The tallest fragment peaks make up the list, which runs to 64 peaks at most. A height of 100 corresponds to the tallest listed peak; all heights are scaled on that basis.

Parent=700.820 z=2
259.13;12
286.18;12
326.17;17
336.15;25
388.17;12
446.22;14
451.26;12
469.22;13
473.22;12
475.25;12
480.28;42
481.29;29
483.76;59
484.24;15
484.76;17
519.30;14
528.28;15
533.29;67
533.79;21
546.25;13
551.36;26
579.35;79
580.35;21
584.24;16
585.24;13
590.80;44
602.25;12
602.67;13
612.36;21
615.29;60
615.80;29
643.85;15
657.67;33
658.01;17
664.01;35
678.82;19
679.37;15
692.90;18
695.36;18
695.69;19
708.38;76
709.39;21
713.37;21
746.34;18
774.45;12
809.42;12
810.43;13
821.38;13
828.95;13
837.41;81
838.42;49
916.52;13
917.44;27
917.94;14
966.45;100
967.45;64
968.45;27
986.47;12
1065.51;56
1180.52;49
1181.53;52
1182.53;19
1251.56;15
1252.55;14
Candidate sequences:
1) HTLQVEEEVDAM (confident)
Chemical formula: C58H93N15O23S
Monoisotopic mass: 1399.6289 Da
Share of listed intensity explained: 52%
Cleavages seen: 8 of 11
Source protein: Synaptotagmin-1 (SYT1, P21579)
Location: 406-417
Specificity: one end was not made by the enzyme
Order taken from the database: H1-Q4
Ions assigned:
- 336.15: y3
- 480.28: b4
- 579.35: b5
- 708.38: b6
- 837.41: b7
- 966.45: b8
- 483.76: b8^2
- 1065.51: b9
- 533.29: b9^2
- 1180.52: b10
- 590.80: b10^2
- 1251.56: b11
- 546.25: y5-H2O
- 551.36: a5
- 809.42: a7
- 580.35: b5+i
- 709.39: b6+i
- 838.42: b7+i
- 967.45: b8+i
- 1252.55: b11+i

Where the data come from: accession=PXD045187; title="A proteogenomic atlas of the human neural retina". Derived from Homo sapiens. Digestion enzyme: chymotrypsin. MS used: timsTOF Pro 2. MS2 resolution: low (0.5 m/z tolerance).